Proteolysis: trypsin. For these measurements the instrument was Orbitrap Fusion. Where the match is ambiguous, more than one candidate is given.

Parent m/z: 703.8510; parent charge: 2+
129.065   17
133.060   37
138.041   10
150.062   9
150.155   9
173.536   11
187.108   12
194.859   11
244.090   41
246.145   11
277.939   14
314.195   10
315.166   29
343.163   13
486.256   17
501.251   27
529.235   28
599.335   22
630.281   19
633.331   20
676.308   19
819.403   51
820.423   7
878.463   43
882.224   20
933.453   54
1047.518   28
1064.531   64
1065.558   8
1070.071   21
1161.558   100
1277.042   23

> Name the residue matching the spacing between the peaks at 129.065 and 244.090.
The spacing of 115.025 matches aspartate (D), whose residue mass is 115.027.

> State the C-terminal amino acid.
Asparagine, i.e. N.

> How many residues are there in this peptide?
12 amino acid residues.

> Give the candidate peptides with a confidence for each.
GADVWFKELDIN
Match confidence: 99%

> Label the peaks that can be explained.
1161.558 -> b10, 1064.531 -> y8, 933.453 -> b8, 878.463 -> y7, 244.090 -> b3, 133.060 -> y1, 315.166 -> a4, 529.235 -> b5, 1047.518 -> y8-NH3, 676.308 -> b6, 486.256 -> internal KELD, 129.065 -> b2, 343.163 -> b4, 246.145 -> y2

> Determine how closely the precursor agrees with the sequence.
-0.2 ppm, based on a calculated m/z of 703.8512.

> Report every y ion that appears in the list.
y1, y2, y7 and y8.

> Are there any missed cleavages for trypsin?
The peptide has 1, after K7.

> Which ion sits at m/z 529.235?
Ion b5 is the peak at m/z 529.235: the first 5 residues (GADVW), charge 1+.